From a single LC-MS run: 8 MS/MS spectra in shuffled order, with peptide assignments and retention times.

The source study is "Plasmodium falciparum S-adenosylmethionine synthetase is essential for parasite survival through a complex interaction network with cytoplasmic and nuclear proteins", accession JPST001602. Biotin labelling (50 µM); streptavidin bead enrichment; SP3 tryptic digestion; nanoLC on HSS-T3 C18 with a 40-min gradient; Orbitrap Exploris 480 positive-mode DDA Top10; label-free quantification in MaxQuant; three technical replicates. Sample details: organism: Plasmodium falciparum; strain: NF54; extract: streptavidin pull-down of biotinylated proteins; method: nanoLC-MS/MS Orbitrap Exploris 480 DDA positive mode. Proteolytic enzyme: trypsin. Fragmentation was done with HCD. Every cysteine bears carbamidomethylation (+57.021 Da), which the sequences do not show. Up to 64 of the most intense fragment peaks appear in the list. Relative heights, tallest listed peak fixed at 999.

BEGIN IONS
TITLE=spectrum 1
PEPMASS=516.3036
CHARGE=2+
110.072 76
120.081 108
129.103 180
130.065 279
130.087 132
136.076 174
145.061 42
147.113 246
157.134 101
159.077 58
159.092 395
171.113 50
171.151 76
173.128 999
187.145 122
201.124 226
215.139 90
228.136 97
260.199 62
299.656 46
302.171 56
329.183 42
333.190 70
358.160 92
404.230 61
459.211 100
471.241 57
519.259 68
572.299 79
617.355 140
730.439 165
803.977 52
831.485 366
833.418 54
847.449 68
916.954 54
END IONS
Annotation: 147.113 (y(1)) | 260.199 (y(2)) | 617.355 (y(5)) | 730.439 (y(6)) | 831.485 (y(7)) | 201.124 (b(2)) | 302.171 (b(3)) | 129.103 (y(1)-H2O) | 130.087 (y(1)-NH3) | 173.128 (a(2)) | 187.145 (int. LT-CO) | 215.139 (int. LT) | 358.160 (int. LED) | 459.211 (int. TLED)
Call: SLTLEDIIK - 99%
tR = 35.7 min

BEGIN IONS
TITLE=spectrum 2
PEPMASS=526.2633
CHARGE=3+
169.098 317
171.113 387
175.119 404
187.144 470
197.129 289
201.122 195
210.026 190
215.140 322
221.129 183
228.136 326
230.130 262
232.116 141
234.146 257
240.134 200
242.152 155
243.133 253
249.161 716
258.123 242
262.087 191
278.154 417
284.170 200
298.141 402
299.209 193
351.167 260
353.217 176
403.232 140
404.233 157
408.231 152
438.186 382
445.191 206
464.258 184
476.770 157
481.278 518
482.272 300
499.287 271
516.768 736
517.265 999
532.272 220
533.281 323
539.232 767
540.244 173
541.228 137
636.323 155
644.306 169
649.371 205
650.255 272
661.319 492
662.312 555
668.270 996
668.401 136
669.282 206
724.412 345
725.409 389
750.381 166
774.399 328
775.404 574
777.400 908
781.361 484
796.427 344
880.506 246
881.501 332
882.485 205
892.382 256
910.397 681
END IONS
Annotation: 278.154 (y(2)) | 438.186 (y(3)) | 539.232 (y(4)) | 668.270 (y(5)) | 781.361 (y(6)) | 910.397 (y(7)) | 499.287 (b(4)) | 796.427 (b(7)) | 892.382 (y(7)-H2O) | 240.134 (b(2)-H2O) | 353.217 (b(3)-H2O) | 481.278 (b(4)-H2O) | 649.371 (b(6)-H2O) | 298.141 (int. PAE)
Call: EKLQPAEIETCMK - 99%
tR = 23.0 min

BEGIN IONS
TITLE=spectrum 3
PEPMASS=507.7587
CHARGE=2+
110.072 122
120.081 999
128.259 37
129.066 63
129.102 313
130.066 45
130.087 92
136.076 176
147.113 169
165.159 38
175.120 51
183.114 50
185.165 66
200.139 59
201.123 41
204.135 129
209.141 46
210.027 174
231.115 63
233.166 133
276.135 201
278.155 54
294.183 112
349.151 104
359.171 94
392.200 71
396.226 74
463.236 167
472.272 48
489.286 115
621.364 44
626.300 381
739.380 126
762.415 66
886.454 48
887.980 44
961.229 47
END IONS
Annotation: 147.113 (y(1)) | 278.155 (y(2)) | 392.200 (y(3)) | 463.236 (y(4)) | 626.300 (y(5)) | 739.380 (y(6)) | 886.454 (y(7)) | 129.066 (b(2)) | 276.135 (b(3)) | 129.102 (y(1)-H2O) | 130.087 (y(1)-NH3) | 349.151 (int. YAN) | 120.081 (imm F) | 136.076 (imm Y)
Call: GAFLYANMK - 99%
tR = 27.0 min

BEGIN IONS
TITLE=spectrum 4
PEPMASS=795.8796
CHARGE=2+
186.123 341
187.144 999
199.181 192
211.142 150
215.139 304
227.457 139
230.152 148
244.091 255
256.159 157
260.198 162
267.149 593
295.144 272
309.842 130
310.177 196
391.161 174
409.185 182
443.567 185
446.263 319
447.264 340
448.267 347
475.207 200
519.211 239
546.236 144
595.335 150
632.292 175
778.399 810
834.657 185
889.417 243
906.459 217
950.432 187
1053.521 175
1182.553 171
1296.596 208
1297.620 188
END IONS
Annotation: 260.198 (y(2)) | 778.399 (y(6)) | 906.459 (y(7)) | 1053.521 (y(8)) | 1182.553 (y(9)) | 1296.596 (y(10)) | 295.144 (b(2)) | 409.185 (b(3)) | 889.417 (y(7)-NH3) | 267.149 (a(2)) | 391.161 (int. FNE) | 519.211 (int. PEEY) | 632.292 (int. PEEYI)
Call: FFNEFQPEEYIK - 99%
tR = 34.9 min

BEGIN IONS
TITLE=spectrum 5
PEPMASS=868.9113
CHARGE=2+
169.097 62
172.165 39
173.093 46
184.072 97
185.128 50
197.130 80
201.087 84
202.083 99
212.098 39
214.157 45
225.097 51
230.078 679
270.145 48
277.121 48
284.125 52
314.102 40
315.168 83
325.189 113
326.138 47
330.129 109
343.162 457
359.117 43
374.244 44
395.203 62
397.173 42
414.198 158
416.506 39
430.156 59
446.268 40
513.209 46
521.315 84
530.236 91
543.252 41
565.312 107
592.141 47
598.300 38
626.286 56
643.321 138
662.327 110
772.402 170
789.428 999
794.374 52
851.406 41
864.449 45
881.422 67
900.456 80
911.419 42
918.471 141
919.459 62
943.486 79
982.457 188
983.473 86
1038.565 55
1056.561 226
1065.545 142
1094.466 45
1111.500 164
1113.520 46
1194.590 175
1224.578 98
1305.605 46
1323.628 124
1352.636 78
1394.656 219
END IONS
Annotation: 374.244 (y(3)) | 521.315 (y(4)) | 789.428 (y(7)) | 918.471 (y(8)) | 1065.545 (y(9)) | 1194.590 (y(10)) | 1323.628 (y(11)) | 662.327 (y(11)^2) | 1394.656 (y(12)) | 230.078 (b(2)) | 343.162 (b(3)) | 414.198 (b(4)) | 772.402 (y(7)-NH3) | 900.456 (y(8)-H2O) | 1305.605 (y(11)-H2O) | 326.138 (b(3)-NH3) | 397.173 (b(4)-NH3) | 202.083 (a(2)) | 315.168 (a(3)) | 173.093 (int. AE-CO) | 185.128 (int. IA) | 201.087 (int. AE) | 277.121 (int. EF) | 284.125 (int. EPG) | 330.129 (int. AEE) | 530.236 (int. PGNFN) | 643.321 (int. PGNFNI)
Call: NDIAEEFEPGNFNIK - 99%
Further peaks fit a co-eluting peptide: KNLEEISEIPVQLETSNDGIGYR [z=3] - 395.203 (y(3)) | 565.312 (y(5)) | 982.457 (y(9)) | 1056.561 (b(9)) | 1111.500 (y(10))
tR = 33.8 min

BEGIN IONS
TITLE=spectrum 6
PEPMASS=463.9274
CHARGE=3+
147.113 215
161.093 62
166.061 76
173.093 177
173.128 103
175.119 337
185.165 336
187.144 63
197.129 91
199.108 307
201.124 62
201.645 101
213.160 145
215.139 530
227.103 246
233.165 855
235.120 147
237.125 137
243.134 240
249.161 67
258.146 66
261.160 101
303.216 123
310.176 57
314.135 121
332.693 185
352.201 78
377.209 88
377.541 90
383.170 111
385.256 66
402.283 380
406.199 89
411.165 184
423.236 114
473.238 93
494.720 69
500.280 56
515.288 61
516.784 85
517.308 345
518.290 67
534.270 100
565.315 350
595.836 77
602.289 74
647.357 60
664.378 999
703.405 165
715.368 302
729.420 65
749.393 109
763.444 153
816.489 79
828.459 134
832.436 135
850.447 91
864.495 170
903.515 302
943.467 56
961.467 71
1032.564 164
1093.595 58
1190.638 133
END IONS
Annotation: 147.113 (y(1)) | 518.290 (y(4)) | 703.405 (y(6)) | 352.201 (y(6)^2) | 816.489 (y(7)) | 903.515 (y(8)) | 1032.564 (y(9)) | 516.784 (y(9)^2) | 565.315 (y(10)^2) | 377.209 (y(10)^3) | 261.160 (b(2)) | 258.146 (y(2)-H2O) | 500.280 (y(4)-H2O) | 233.165 (a(2)) | 314.135 (int. PES) | 377.541 (y(10)^3+i)
Call: FIPESIGKEIEK - 99%
Further peaks fit a co-eluting peptide: LEATLHPTQTVFDVKR [z=4] - 175.119 (y(1)) | 243.134 (b(2)) | 303.216 (y(2)) | 402.283 (y(3)) | 517.308 (y(4)) | 664.378 (y(5)) | 763.444 (y(6)) | 864.495 (y(7))
tR = 26.3 min

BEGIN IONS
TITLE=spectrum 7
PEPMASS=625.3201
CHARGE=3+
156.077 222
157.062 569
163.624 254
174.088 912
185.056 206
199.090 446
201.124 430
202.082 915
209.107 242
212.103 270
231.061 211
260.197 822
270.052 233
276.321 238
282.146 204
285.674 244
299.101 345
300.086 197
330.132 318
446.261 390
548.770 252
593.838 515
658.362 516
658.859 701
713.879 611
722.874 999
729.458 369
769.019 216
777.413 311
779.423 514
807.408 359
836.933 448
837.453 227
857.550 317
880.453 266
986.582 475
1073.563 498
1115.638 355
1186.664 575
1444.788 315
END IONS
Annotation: 260.197 (y(2)) | 729.458 (y(6)) | 857.550 (y(7)) | 986.582 (y(8)) | 1115.638 (y(9)) | 1186.664 (y(10)) | 593.838 (y(10)^2) | 658.362 (y(11)^2) | 722.874 (y(12)^2) | 779.423 (y(13)^2) | 836.933 (y(14)^2) | 880.453 (y(15)^2) | 202.082 (b(2)) | 713.879 (y(12)-H2O^2) | 185.056 (b(2)-NH3) | 299.101 (b(3)-H2O) | 300.086 (b(3)-NH3) | 174.088 (a(2)) | 330.132 (int. EEA) | 658.859 (y(11)^2+i)
Call: NSDIEEAEEKLNEILK - 99%
tR = 37.0 min

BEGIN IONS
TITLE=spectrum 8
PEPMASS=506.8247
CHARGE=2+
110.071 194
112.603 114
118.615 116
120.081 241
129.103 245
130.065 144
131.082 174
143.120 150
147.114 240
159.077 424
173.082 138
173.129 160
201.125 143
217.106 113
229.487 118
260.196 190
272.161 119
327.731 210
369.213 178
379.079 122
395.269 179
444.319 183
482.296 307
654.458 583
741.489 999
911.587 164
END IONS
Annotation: 147.114 (y(1)) | 260.196 (y(2)) | 444.319 (y(4)) | 654.458 (y(6)) | 327.731 (y(6)^2) | 741.489 (y(7)) | 911.587 (y(9)) | 159.077 (b(2)) | 272.161 (b(3)) | 129.103 (y(1)-H2O) | 131.082 (a(2)) | 173.129 (int. IS-CO) | 201.125 (int. IS) | 369.213 (int. SPLA) | 395.269 (int. PLAL)
Call: TGISPLALIK - 99%
tR = 36.2 min